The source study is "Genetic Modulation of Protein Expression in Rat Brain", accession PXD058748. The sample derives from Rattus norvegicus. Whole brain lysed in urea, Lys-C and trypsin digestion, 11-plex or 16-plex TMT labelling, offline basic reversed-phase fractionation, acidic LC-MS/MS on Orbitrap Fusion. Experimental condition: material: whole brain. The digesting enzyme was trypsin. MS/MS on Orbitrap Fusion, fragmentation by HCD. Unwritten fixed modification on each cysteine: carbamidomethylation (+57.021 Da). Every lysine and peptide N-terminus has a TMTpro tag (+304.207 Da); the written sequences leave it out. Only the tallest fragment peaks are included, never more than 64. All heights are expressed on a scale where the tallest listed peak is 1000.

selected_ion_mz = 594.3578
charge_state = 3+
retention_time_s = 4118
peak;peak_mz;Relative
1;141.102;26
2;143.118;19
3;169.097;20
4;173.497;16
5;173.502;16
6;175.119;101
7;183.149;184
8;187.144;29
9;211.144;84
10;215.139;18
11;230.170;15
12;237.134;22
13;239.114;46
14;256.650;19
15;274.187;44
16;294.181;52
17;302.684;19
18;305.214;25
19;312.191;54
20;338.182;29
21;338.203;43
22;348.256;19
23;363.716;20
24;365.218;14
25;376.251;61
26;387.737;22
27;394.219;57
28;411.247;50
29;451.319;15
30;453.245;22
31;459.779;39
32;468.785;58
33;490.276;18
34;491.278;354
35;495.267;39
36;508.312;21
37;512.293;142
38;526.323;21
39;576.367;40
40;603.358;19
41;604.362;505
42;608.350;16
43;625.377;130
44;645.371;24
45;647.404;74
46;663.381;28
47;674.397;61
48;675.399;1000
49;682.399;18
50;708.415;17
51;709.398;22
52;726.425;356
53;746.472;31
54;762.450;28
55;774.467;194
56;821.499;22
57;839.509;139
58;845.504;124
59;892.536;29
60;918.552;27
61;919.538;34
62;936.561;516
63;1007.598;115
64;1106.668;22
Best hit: ADLAVAPLTITHVR
ID confidence: 0.99
Chemical formula: C74[13C]7H138N20[15N]2O22
Monoisotopic mass: 1780.0532 Da
Mass error: -0.9 ppm
Bond coverage: 13 of 13
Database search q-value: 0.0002
Protein match: Glutamate receptor ionotropic, kainate 3 (Grik3, P42264)
Observed mass: 1780.052 Da
Order taken from the database: none
Fragment assignments: int. AP-CO at 141.102 | int. AP at 169.097 | y1 at 175.119 | int. PL-CO at 183.149 | int. LT-CO at 187.144 | int. PL at 211.144 | int. LT at 215.139 | int. HV at 237.134 | int. TH at 239.114 | y4^2+ at 256.650 | y2 at 274.187 | int. PLT-H2O at 294.181 | cleaved tag at 305.214 | int. PLT at 312.191 | int. THV at 338.182 | a1 at 348.256 | y6^2+ at 363.716 | b1 at 376.251 | y3-NH3 at 394.219 | y3 at 411.247 | int. TITH at 453.245 | y8-H2O^2+ at 459.779 | y8^2+ at 468.785 | b2 at 491.278 | y4-NH3 at 495.267 | y4 at 512.293 | int. PLTIT at 526.323 | a3 at 576.367 | b3 at 604.362 | y5-NH3 at 608.350 | y5 at 625.377 | a4 at 647.404 | int. PLTITH at 663.381 | b4 at 675.399 | y6-H2O at 708.415 | y6-NH3 at 709.398 | y6 at 726.425 | a5 at 746.472 | b5 at 774.467 | y7-H2O at 821.499 | y7 at 839.509 | b6 at 845.504 | y8-H2O at 918.552 | y8-NH3 at 919.538 | y8 at 936.561 | y9 at 1007.598 | y10 at 1106.668